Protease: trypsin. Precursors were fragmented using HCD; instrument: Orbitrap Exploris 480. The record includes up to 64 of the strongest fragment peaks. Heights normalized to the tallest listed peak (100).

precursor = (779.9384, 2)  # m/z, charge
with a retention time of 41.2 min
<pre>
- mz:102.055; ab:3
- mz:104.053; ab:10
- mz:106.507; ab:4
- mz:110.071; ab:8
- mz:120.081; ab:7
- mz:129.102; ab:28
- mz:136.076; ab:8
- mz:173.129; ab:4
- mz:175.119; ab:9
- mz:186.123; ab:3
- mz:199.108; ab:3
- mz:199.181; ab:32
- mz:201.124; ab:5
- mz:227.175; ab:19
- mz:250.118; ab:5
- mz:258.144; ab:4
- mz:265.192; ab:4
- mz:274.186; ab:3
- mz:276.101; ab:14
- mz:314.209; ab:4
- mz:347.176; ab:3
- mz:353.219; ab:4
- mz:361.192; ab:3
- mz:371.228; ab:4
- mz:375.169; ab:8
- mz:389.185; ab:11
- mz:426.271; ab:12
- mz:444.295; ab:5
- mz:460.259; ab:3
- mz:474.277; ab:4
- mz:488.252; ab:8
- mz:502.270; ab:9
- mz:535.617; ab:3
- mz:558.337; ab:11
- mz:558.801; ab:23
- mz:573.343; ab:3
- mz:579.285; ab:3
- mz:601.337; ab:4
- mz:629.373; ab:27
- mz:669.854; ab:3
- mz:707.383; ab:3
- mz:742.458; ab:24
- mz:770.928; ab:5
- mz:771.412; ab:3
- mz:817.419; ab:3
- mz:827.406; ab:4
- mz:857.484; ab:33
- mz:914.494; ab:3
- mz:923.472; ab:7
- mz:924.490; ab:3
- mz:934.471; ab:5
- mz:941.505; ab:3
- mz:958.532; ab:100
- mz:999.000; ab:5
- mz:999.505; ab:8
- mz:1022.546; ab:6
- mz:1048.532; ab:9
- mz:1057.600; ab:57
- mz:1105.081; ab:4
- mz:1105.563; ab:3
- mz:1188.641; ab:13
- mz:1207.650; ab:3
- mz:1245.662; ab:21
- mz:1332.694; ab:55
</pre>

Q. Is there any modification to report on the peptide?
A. No, nothing to report.

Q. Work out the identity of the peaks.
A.
175.119,y1 +R
274.186,y2 +V
444.295,y4 +GI
558.337,y5 +N
629.373,y6 +A
742.458,y7 +I
857.484,y8 +D
958.532,y9 +T
1057.600,y10 +V
1188.641,y11 +M
1245.662,y12 +G
1332.694,y13 +S
227.175,b2 +LL
314.209,b3 +S
371.228,b4 +G
502.270,b5 +M
601.337,b6 +V
817.419,b8 +TD
941.505,y9-17
353.219,b4-18
199.181,a2
474.277,a5
573.343,a6
770.928,prec-18^2
173.129,internal LS-28
201.124,internal LS
258.144,internal LSG
276.101,internal SGM
375.169,internal SGMV
389.185,internal LSGM
104.053,imm(M)

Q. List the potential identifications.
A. {"LLSGMVTDIANGIVR": 0.99}
Further peaks fit a co-eluting peptide: KLVETLAEDMGKVCLKEFGAR, 3+, precursor 779.75. Ions: y5 579.285, y6 707.383, y8 923.472, y9 1022.546